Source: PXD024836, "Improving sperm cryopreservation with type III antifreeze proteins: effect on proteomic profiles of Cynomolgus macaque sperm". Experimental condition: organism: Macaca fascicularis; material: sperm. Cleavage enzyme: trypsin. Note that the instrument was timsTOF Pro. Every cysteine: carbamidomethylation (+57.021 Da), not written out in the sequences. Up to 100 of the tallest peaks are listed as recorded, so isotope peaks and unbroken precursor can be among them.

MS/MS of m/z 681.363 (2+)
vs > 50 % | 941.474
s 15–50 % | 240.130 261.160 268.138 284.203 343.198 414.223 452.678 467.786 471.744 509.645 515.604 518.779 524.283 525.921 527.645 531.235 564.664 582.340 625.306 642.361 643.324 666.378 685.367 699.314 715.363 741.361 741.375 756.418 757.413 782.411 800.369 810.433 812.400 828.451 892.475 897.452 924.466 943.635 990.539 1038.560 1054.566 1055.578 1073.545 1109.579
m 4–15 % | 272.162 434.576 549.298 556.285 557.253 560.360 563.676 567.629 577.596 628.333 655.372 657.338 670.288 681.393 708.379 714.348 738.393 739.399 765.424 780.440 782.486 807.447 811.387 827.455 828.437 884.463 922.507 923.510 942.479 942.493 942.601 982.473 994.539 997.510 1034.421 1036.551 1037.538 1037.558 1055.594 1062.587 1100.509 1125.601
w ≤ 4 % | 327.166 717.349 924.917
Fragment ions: b3 +LGT 272.162, b6 +IEE 643.324, b7 +L 756.418, b8 +A 827.455, b9 +N 941.474, b10 +L 1054.566, b11 +A 1125.601, y10-NH3 1073.545, b6-H2O 625.306, b7-H2O 738.393, b9-NH3 924.466, b10-H2O 1036.551, b10-NH3 1037.558, b7-H2O M+1 739.399, b9 M+1 942.479, b10 M+1 1055.578
Sequence: LGTIEELANLAAF
Conf.: almost certain, 98%
Molecular formula: C62H100N14O20
Matched intensity: 26%
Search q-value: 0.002
Neutral mass: 1360.711 Da
Termini: one end was not made by the enzyme
Residues whose order the peaks leave open: L1-T3, I4-E6, A12-F13